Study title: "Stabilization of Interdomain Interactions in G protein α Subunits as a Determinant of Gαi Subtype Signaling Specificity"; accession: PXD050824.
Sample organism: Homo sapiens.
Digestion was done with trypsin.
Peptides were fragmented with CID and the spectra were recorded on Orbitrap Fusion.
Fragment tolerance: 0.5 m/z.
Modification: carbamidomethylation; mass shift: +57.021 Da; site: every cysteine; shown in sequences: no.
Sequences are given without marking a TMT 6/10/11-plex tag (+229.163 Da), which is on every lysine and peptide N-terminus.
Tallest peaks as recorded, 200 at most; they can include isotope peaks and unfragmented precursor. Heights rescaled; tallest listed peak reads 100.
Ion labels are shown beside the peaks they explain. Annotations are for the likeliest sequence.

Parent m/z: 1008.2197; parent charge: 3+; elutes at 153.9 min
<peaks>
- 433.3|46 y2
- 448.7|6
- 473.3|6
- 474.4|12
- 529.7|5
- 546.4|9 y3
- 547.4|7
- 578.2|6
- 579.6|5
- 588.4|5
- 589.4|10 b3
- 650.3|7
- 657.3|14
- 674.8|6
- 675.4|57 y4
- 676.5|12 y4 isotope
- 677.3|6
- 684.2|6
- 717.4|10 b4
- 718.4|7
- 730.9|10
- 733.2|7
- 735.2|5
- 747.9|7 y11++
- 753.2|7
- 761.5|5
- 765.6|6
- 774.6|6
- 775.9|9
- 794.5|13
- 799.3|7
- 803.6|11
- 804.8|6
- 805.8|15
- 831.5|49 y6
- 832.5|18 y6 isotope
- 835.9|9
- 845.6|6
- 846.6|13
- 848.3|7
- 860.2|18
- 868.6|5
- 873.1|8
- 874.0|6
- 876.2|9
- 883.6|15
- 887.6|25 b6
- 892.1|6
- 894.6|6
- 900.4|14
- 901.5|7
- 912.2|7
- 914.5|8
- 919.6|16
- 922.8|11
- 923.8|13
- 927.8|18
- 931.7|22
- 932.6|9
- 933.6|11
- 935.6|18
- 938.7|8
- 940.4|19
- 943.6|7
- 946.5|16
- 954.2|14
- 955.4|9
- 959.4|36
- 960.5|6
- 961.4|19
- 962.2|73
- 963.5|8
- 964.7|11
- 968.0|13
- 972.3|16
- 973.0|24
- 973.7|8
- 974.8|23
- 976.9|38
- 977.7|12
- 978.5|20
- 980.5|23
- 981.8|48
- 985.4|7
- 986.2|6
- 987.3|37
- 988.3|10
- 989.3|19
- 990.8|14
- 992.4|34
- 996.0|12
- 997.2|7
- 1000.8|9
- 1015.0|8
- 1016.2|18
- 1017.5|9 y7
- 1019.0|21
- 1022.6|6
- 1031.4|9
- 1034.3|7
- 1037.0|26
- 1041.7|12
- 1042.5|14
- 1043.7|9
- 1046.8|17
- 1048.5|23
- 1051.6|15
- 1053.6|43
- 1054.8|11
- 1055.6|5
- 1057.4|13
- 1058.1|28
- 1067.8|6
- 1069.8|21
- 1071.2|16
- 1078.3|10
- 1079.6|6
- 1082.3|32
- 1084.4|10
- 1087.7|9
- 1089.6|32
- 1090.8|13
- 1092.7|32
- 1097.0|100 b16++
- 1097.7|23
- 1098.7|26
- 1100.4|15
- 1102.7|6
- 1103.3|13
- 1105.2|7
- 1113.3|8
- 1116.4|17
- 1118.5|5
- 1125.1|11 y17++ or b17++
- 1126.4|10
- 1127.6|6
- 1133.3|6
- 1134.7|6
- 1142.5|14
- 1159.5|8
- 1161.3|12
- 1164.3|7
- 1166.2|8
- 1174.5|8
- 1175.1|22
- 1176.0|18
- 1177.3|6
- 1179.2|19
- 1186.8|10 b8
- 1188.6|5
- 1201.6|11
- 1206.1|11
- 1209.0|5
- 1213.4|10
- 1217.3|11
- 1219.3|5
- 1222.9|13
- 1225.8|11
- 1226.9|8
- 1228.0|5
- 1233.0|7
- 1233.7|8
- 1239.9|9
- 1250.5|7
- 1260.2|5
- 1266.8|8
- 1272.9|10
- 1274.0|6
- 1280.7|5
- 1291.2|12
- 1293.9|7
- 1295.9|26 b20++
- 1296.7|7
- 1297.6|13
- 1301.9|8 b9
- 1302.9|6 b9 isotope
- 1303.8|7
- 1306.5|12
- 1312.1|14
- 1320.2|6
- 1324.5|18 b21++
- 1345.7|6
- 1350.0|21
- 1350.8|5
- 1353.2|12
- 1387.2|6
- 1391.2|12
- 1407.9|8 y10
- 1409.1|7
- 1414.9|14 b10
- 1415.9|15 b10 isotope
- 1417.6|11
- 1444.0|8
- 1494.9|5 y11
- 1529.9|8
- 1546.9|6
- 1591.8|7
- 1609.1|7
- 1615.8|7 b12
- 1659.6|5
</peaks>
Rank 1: IFVQGIIWDINSFDQWGVELGK (90%)
Monoisotopic mass: 3021.6370 Da
Precursor error: +0.1 ppm
Explained intensity: 18%
Order taken from the database: I1-V3, G5-I6, I7-W8, F13-Q15, G17-V18